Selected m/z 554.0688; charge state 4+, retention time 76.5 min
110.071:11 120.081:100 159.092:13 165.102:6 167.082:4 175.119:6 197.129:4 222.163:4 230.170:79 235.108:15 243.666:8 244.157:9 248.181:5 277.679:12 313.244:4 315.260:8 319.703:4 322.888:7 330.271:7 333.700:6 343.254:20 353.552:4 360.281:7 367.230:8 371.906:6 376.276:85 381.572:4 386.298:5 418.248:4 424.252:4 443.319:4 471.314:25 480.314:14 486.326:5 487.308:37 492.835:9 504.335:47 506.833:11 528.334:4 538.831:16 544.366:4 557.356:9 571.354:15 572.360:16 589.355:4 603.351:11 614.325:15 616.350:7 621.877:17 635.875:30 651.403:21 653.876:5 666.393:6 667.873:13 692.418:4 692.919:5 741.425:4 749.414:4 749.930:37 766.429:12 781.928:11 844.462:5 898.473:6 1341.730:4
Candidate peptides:
* (tmt)-LQTM(ox)K(tmt)EELDFQK(tmt) 0.99
PTMs: a TMT 6/10/11-plex tag on the N-terminus, oxidation on M4, a TMT 6/10/11-plex tag on K5 and a TMT 6/10/11-plex tag on K12; Monoisotopic mass: 2212.2382 Da; Mass error: +3.6 ppm; Measured neutral mass: 2212.246 Da; Residues whose order the peaks leave open: M4-K5
Peak annotations: 120.081 immonium F, 230.170 intact tag, 244.157 y_2-NH3^2, 315.260 a_1, 343.254 b_1, 376.276 y_1, 443.319 a_2, 471.314 b_2, 486.326 y_2-H2O, 487.308 y_2-NH3, 504.335 y_2, 538.831 b_5^2, 544.366 a_3, 572.360 b_3, 603.351 b_6^2, 616.350 int. K(tmt)EE, 651.403 y_3, 667.873 b_7^2, 766.429 y_4, 781.928 b_9^2

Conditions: Biological source: Homo sapiens. The sample: strain: HUDEP2; material: cells; mixed conditions: wild type and HBB knockout. Digestion of the proteins employed trypsin. Instrument and fragmentation method: LTQ Orbitrap, HCD.